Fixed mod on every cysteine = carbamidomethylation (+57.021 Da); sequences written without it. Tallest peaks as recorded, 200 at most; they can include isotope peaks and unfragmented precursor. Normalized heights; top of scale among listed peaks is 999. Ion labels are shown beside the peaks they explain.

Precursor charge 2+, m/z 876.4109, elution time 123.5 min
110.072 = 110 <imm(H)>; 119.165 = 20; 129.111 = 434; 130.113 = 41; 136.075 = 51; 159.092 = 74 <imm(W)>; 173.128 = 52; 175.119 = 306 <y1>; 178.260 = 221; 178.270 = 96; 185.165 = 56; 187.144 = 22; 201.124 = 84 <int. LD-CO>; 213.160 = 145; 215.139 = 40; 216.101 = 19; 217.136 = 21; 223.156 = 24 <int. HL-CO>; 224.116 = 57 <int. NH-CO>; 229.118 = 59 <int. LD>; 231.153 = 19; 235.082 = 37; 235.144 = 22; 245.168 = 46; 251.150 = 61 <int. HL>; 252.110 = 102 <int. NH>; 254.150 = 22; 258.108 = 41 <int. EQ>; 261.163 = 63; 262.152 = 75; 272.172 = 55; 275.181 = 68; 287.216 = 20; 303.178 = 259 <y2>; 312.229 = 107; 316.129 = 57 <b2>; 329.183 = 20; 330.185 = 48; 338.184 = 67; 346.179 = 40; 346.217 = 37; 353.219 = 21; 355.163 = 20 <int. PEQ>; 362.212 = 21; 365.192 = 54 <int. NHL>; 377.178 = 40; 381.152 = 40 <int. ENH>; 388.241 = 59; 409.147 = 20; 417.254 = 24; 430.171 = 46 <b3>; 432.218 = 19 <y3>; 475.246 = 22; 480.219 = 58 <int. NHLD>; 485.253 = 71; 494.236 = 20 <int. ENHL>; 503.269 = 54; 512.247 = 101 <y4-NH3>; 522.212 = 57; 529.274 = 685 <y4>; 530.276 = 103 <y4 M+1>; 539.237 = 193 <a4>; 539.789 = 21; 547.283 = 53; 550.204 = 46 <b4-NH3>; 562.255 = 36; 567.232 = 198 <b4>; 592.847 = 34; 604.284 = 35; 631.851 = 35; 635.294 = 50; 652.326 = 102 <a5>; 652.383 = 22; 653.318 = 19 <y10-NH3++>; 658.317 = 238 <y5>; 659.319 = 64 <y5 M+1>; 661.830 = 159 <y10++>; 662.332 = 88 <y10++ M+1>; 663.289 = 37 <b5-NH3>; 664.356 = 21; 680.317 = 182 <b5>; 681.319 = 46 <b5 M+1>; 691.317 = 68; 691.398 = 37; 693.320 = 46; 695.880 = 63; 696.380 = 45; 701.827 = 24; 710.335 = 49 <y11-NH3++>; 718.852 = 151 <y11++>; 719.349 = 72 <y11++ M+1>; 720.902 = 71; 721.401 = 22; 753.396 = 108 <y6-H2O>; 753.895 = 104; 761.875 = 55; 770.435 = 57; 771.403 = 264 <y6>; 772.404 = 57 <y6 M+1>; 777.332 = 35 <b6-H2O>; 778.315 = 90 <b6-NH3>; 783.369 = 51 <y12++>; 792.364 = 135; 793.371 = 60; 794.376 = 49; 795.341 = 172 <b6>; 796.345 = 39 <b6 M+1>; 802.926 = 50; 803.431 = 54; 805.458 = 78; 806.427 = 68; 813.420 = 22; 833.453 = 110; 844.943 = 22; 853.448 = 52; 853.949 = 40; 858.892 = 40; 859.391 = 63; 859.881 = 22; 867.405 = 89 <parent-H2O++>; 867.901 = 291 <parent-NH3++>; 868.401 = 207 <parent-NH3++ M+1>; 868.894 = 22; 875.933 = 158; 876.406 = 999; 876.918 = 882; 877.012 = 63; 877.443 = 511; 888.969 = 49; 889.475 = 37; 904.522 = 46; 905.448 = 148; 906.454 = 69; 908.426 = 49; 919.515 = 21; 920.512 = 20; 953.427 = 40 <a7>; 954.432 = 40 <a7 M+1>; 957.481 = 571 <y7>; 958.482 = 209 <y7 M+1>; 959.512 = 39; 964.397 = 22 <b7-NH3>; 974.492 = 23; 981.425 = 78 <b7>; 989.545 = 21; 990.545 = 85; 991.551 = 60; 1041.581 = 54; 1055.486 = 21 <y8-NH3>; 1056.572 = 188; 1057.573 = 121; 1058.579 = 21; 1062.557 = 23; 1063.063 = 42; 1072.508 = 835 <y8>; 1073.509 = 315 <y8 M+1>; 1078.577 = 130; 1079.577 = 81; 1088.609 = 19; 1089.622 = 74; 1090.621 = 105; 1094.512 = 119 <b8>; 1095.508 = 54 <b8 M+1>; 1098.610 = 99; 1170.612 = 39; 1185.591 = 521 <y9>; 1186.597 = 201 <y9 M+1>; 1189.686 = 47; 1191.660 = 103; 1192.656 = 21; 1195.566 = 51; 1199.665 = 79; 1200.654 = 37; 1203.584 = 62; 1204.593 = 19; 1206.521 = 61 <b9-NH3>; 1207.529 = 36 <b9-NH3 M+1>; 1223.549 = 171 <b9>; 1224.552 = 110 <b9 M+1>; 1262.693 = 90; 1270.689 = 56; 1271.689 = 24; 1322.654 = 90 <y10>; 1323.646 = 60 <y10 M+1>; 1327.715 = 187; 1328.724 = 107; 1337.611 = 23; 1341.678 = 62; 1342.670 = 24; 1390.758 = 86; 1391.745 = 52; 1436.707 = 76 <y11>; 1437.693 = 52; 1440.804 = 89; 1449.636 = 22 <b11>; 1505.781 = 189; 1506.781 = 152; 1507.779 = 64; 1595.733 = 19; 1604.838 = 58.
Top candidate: WENHLDWLEPEQR
How sure: very strong, 99%
Lower-ranked matches: none
Chemical formula: C79H110N22O24
Mass error: +0.5 ppm
Matched intensity: 47%
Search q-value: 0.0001
From protein: Probable conjugal transfer protein (RHE_CH01970, Q2K8T1)
Location: 326-338
Measured neutral mass: 1750.807 Da
Residues the ladder does not order: none

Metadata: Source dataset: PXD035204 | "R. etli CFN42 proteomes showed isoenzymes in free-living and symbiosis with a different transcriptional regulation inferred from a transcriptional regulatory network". Source organism: Rhizobium etli CFN 42. Experimental condition: strain: CFN42; material: free-living cells; setting: free-living culture; time: 6 h growth; medium: minimal medium with ammonium chloride and succinate. enzyme=trypsin. Mass spectrometer: LTQ. Fragmentation method: HCD.